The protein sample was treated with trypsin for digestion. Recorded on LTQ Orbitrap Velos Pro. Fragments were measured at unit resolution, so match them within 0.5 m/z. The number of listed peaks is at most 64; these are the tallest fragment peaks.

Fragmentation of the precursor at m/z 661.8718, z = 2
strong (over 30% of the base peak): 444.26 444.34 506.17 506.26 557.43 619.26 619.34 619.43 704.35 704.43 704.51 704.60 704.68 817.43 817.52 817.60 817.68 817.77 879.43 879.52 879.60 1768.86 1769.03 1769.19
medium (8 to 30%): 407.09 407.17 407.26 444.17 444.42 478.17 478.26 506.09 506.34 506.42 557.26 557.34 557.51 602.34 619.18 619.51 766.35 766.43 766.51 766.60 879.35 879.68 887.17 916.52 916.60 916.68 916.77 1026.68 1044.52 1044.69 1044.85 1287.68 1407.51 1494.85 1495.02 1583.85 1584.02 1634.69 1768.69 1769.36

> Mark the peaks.
y6 = 704.51 | y7 = 817.60 | y4 = 444.34 | b5 = 619.34 | b7 = 879.52 | b4 = 506.26 | y5 = 557.43 | y8 = 916.60 | b6 = 766.43 | b3 = 407.17 | y9 = 1044.69 | y9-H2O = 1026.68 | a4 = 478.26 | b5-NH3 = 602.34

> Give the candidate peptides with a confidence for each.
YDQVIFLPISK
Confidence: 0.99

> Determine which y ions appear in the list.
y4, y5, y6, y7, y8 and y9.

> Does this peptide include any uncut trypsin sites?
The peptide contains none.

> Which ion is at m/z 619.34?
The signal at m/z 619.34 corresponds to b5, namely the first 5 residues (YDQVI), charge 1+.